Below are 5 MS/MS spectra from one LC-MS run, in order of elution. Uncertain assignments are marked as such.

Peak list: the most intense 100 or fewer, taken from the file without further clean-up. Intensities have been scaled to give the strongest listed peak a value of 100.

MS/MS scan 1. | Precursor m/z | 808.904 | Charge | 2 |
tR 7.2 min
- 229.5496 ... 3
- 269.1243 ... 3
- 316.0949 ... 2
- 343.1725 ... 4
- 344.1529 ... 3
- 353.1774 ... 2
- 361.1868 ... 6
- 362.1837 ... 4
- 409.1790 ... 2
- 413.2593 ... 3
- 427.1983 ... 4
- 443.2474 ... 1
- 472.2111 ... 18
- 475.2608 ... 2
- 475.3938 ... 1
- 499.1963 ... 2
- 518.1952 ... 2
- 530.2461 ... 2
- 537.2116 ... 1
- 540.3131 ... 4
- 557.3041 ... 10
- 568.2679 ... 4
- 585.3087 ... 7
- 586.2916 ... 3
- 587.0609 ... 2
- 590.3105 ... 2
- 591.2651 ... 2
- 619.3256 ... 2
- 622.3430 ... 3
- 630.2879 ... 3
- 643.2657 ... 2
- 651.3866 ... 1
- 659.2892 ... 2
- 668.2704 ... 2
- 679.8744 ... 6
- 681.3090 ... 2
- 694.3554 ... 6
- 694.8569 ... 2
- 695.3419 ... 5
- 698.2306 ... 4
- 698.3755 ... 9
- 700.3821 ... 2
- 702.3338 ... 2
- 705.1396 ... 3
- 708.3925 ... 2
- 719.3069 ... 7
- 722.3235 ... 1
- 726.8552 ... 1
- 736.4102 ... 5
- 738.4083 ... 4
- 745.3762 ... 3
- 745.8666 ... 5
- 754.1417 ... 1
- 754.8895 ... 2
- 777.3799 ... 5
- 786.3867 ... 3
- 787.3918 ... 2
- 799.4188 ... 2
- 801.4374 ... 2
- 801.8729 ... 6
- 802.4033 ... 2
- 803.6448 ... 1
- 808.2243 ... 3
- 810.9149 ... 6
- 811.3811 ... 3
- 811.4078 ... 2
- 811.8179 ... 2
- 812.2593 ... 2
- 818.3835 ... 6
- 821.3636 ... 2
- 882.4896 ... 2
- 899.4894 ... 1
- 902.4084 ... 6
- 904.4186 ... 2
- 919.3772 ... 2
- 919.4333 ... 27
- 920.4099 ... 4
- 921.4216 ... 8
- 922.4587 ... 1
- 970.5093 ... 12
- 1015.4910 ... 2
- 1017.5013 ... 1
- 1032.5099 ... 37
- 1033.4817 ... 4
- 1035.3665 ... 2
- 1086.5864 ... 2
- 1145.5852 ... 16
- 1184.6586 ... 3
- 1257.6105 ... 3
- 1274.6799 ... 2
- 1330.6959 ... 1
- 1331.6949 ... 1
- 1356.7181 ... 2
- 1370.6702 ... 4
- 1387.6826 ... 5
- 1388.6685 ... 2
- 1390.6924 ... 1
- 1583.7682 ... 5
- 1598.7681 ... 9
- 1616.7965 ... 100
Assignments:
y5: 719.3069
y6 +V: 818.3835
y7 +T: 919.4333
y8 +I: 1032.5099
y9 +I: 1145.5852
y11 +GQ: 1330.6959
y12 +G: 1387.6826
y12^2: 694.3554
b4: 344.1529
b5 +Q: 472.2111
b6 +I: 585.3087
b7 +I: 698.3755
b8 +T: 799.4188
y7-NH3: 902.4084
y8-NH3: 1015.4910
y12-NH3: 1370.6702
b3-H2O: 269.1243
b6-NH3: 568.2679
a6: 557.3041
precursor: 1616.7965
internal-ITVE: 443.2474
y12^2 isotope: 694.8569
y11 isotope: 1331.6949
Rank 1: [+57.0215]-ATGGQIITVEDHYR - 0.70

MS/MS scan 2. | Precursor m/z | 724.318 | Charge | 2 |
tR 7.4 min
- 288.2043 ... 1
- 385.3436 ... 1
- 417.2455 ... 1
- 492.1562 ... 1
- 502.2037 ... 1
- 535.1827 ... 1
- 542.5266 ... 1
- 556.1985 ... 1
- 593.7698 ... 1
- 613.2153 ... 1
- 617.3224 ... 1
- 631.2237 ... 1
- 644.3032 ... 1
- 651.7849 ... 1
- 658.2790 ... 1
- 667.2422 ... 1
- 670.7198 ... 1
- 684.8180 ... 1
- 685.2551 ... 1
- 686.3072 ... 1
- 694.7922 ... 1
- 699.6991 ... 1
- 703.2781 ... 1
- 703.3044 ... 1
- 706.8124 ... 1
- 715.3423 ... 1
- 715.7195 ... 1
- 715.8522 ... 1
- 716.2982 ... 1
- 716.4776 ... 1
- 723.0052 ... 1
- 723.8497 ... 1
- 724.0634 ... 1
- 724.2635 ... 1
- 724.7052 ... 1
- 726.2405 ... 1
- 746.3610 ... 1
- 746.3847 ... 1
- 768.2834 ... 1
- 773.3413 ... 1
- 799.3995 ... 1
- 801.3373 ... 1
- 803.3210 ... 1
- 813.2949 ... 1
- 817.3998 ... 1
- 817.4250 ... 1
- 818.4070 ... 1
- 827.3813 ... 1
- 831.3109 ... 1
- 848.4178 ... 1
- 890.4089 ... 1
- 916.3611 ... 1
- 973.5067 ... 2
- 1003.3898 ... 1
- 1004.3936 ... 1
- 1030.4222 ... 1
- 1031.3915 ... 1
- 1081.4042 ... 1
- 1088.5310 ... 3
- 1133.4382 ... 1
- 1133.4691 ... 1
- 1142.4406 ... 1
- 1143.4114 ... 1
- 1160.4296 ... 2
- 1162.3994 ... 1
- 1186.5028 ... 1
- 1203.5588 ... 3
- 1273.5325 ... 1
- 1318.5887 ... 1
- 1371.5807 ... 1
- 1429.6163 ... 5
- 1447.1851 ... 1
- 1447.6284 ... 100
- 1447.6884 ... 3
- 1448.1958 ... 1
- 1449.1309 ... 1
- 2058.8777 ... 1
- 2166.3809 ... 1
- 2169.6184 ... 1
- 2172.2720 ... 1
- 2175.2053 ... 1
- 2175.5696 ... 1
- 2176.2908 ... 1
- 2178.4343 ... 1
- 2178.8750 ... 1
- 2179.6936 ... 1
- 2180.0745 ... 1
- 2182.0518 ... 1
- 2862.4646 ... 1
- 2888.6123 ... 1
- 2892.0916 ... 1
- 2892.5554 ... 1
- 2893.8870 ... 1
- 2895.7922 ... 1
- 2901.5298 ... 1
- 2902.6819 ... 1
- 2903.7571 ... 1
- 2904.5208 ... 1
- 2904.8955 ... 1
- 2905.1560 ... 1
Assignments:
y2 +IR: 288.2043
y3 +E: 417.2455
y5 +AE: 617.3224
y6 +E: 746.3610
y7 +A: 817.3998
y8 +R: 973.5067
y9 +D: 1088.5310
y10 +D: 1203.5588
y11 +D: 1318.5887
b5: 631.2237
b7 +AE: 831.3109
b9 +AE: 1031.3915
b10 +E: 1160.4296
b11 +I: 1273.5325
y7-H2O: 799.3995
y10-NH3^2: 593.7698
b5-H2O: 613.2153
b7-H2O: 813.2949
b10-NH3: 1143.4114
a7: 803.3210
a9: 1003.3898
precursor: 1447.6284
Rank 1: EDDDRAEAEEIR - 0.90
Source protein: Leucine-rich repeat-containing protein 23 (Lrrc23, O35125)
Organism: Mus musculus

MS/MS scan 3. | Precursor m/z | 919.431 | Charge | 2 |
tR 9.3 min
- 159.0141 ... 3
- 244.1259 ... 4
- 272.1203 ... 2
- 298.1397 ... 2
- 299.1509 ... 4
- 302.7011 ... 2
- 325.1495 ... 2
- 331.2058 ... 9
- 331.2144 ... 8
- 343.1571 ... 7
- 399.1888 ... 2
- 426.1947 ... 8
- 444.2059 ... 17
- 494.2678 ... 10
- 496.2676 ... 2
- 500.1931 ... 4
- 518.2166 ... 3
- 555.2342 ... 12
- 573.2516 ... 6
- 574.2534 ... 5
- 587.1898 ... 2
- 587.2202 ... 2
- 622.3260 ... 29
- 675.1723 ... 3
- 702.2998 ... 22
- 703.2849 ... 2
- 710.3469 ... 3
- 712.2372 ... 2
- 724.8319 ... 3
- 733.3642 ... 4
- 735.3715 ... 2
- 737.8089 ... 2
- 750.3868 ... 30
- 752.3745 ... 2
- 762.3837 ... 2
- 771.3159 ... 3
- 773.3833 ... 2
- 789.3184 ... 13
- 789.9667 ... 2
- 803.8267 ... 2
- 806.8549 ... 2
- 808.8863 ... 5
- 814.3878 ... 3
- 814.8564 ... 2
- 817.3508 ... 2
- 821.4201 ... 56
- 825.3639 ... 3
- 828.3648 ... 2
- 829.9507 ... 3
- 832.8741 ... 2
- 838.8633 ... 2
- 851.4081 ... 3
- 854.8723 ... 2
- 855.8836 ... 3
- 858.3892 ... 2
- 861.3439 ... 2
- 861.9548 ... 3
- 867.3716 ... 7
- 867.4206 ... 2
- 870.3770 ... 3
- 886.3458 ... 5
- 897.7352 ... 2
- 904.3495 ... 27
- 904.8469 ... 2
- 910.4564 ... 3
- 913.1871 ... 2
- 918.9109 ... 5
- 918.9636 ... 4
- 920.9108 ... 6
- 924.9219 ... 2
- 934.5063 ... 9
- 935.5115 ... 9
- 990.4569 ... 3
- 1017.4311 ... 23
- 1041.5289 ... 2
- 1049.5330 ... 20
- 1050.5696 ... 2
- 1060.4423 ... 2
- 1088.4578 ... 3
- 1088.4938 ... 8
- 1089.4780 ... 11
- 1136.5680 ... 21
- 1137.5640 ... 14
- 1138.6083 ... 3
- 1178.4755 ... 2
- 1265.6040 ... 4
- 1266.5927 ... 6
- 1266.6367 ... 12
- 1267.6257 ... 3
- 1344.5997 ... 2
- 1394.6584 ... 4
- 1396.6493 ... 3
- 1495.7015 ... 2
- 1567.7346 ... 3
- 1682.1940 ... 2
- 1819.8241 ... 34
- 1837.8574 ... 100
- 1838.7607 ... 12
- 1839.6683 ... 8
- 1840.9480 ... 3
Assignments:
y3 +GVR: 331.2058
y4 +Y: 494.2678
y5 +Q: 622.3260
y6 +Q: 750.3868
y7 +A: 821.4201
y8 +L: 934.5063
y9 +D: 1049.5330
y10 +S: 1136.5680
y11 +E: 1265.6040
y12 +E: 1394.6584
y13 +T: 1495.7015
b2 +[+57.0215]-VD: 272.1203
b3 +A: 343.1571
b4 +T: 444.2059
b5 +E: 573.2516
b6 +E: 702.2998
b7 +S: 789.3184
b8 +D: 904.3495
b9 +L: 1017.4311
b10 +A: 1088.4578
b12 +QQ: 1344.5997
y6-NH3: 733.3642
y15-NH3^2: 832.8741
b3-H2O: 325.1495
b4-H2O: 426.1947
b5-H2O: 555.2342
b7-H2O: 771.3159
b8-H2O: 886.3458
a2: 244.1259
y8 isotope: 935.5115
y10 isotope: 1137.5640
Rank 1: [+57.0215]-VDATEESDLAQQYGVR - 0.70

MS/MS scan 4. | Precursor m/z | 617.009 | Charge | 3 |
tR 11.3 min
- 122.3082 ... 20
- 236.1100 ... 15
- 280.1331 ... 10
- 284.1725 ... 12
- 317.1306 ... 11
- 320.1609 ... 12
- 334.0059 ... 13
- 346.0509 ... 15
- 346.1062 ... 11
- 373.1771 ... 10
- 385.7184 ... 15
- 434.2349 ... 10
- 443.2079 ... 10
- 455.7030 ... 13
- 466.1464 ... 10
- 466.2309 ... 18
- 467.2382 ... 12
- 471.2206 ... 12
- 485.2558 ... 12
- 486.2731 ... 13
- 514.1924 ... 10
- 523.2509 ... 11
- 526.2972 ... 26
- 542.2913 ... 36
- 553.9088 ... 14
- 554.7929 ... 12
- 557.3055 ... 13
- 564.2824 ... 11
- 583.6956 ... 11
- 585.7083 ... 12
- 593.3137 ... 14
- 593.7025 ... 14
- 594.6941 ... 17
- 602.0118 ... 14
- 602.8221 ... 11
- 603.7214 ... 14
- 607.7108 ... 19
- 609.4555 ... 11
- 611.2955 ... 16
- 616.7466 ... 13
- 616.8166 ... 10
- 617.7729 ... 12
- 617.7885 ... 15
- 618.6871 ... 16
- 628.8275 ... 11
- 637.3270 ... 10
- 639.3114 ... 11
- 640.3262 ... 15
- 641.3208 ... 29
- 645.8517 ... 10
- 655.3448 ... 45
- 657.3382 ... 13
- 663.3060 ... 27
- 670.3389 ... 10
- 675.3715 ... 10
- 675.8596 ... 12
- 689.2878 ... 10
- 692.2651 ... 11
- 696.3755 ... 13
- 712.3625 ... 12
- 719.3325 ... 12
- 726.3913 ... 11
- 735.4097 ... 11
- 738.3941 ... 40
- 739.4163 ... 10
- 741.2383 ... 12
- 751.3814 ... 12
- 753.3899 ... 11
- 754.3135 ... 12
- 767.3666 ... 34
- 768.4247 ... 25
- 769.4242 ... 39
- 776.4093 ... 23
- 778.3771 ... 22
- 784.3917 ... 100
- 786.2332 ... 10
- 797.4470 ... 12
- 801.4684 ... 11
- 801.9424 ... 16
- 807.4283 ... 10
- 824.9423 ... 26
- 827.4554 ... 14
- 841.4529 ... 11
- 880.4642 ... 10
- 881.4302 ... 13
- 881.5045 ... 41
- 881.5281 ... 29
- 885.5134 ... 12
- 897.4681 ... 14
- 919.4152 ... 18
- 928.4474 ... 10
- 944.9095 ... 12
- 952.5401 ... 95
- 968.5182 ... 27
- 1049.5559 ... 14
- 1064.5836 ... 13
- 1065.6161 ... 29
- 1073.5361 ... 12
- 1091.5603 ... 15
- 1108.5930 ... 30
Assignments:
y2 +HK: 284.1725
y4 +EL: 526.2972
y5 +E: 655.3448
y6 +I: 768.4247
y7 +L: 881.5045
y8 +A: 952.5401
y9 +L: 1065.6161
b5: 542.2913
b7 +NQ: 784.3917
b8 +L: 897.4681
b9 +A: 968.5182
y5-H2O: 637.3270
y6-NH3: 751.3814
y11-NH3^2: 645.8517
b6-NH3: 639.3114
b6-NH3^2: 320.1609
b7-NH3: 767.3666
b8-NH3: 880.4642
b10-NH3: 1064.5836
internal-LIEE: 485.2558
Rank 1: [+57.0215]-KLDAGNQLALIEELHK - 0.45 / KLD[+57.0215]AGNQLALIEELHK - 0.10 / K[+57.0215]LDAGNQLALIEELHK - 0.10
The fragments leave the site open.

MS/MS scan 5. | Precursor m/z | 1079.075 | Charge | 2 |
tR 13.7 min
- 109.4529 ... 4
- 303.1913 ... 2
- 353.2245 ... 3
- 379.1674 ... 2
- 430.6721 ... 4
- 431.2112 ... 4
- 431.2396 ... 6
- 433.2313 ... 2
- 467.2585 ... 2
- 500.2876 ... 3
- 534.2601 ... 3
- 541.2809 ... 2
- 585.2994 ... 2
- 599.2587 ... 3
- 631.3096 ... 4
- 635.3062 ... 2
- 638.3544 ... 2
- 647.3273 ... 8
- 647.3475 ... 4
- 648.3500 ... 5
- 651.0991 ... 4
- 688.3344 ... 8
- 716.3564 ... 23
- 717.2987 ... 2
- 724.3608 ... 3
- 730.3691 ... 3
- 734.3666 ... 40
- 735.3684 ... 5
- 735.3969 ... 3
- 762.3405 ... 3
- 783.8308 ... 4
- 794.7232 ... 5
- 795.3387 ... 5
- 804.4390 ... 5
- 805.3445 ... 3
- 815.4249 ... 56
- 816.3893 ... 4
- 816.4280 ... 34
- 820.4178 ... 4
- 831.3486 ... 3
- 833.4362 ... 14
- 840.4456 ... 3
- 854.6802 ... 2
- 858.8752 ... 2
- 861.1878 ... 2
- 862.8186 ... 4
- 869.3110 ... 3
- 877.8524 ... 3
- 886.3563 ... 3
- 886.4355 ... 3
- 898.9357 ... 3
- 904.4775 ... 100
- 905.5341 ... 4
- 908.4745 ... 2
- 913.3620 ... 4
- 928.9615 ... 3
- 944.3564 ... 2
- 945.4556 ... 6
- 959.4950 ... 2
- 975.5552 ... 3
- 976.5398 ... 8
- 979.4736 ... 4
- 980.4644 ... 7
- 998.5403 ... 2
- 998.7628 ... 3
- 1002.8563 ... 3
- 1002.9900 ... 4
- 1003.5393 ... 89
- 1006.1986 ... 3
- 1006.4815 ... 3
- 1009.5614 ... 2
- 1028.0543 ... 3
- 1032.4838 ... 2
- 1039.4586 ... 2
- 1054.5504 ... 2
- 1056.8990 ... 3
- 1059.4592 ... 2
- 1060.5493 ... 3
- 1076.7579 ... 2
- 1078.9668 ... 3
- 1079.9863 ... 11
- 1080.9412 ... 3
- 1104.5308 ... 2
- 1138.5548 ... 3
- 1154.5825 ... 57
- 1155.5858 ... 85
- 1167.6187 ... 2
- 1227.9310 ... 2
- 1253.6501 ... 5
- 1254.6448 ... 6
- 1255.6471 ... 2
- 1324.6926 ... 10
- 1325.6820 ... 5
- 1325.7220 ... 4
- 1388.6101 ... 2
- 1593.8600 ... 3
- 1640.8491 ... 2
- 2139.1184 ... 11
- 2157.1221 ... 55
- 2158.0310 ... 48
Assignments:
y5: 631.3096
y6 +G: 688.3344
y7 +Q: 816.3893
y10 +PLQ: 1154.5825
y11 +V: 1253.6501
y12 +A: 1324.6926
y15^2 +ESV: 820.4178
b6: 734.3666
b7 +V: 833.4362
b8 +A: 904.4775
b9 +V: 1003.5393
b4-H2O: 500.2876
b6-H2O: 716.3564
b7-H2O: 815.4249
precursor: 2157.1221
internal-PLQQ: 467.2585
b6 isotope: 735.3684
b7-H2O isotope: 816.4280
y11 isotope: 1254.6448
y11 2nd isotope: 1255.6471
Rank 1: [+57.0215]-LVTFESVAVPLQQGAEQQR - 0.75

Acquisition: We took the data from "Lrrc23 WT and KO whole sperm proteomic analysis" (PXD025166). Derived from Mus musculus. The sample: material: sperm; genotype: wild type; extract: urea lysate, trypsin digest. The digestion used trypsin. MS/MS acquired on timsTOF Pro.